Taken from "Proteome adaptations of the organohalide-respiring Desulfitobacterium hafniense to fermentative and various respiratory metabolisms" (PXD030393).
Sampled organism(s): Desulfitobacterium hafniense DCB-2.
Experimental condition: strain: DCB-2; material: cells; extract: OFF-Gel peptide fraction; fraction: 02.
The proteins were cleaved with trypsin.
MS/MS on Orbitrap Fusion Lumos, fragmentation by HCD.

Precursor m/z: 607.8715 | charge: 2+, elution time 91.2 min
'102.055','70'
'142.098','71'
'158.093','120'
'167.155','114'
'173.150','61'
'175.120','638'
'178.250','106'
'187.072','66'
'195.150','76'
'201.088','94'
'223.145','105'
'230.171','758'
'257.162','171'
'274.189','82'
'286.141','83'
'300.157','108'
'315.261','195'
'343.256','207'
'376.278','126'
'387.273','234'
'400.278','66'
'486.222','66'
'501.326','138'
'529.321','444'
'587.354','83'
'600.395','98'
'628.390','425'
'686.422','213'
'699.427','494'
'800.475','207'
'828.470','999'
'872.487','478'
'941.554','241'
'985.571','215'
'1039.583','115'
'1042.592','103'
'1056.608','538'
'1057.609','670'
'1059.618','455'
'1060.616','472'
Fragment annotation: 175.120 = y1 | 274.189 = y2 | 387.273 = y3 | 587.354 = y5 | 686.422 = y6 | 872.487 = y8 | 343.256 = b1 | 400.278 = b2 | 529.321 = b3 | 628.390 = b4 | 699.427 = b5 | 828.470 = b6 | 941.554 = b7 | 158.093 = y1-17 | 257.162 = y2-17 | 315.261 = a1 | 501.326 = a3 | 600.395 = a4 | 800.475 = a6 | 187.072 = internal-GE | 201.088 = internal-AE | 286.141 = internal-GEV | 300.157 = internal-EVA | 102.055 = immonium E | 230.171 = whole tag
Putative peptide: [TMT6plex]-LGEVAEIVR (99%)
Modifications: a TMT 6/10/11-plex tag on the N-terminus
Monoisotopic mass: 1213.7233 Da
Error: +4.2 ppm
Share of listed intensity explained: 67%
Bonds covered: 8 of 8
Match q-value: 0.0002